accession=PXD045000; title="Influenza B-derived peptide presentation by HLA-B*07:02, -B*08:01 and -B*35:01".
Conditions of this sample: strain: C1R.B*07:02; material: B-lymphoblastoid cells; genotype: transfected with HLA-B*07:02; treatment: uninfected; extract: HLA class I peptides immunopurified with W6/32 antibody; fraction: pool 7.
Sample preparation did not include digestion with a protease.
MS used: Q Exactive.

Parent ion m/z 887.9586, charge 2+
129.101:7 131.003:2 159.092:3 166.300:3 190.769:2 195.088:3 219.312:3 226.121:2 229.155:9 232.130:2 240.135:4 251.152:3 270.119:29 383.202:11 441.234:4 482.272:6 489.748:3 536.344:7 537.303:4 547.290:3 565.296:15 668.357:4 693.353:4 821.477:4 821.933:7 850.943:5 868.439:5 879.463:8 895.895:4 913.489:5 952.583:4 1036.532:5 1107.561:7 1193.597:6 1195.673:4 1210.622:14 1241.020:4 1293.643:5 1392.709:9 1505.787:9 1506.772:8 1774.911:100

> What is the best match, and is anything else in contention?
[Gln->pyro-Glu]-QPEKVQTLEAWVIHGG 99%

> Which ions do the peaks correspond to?
- immonium W, 159.092
- int. HG, 195.088
- int. IH, 251.152
- y_3, 270.119
- y_4, 383.202
- y_5, 482.272
- a_5, 537.303
- b_5-H2O, 547.290
- b_5, 565.296
- y_6, 668.357
- b_6, 693.353
- b_14++, 821.933
- y_8, 868.439
- precursor-NH3++, 879.463
- b_9, 1036.532
- b_10, 1107.561
- y_11-NH3, 1193.597
- y_11, 1210.622
- b_11, 1293.643
- b_12, 1392.709
- b_13, 1505.787
- precursor, 1774.911

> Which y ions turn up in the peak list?
y3, y4, y5, y6, y8 and y11.

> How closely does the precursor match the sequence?
The error is -1.3 ppm, given a calculated m/z of 887.9598.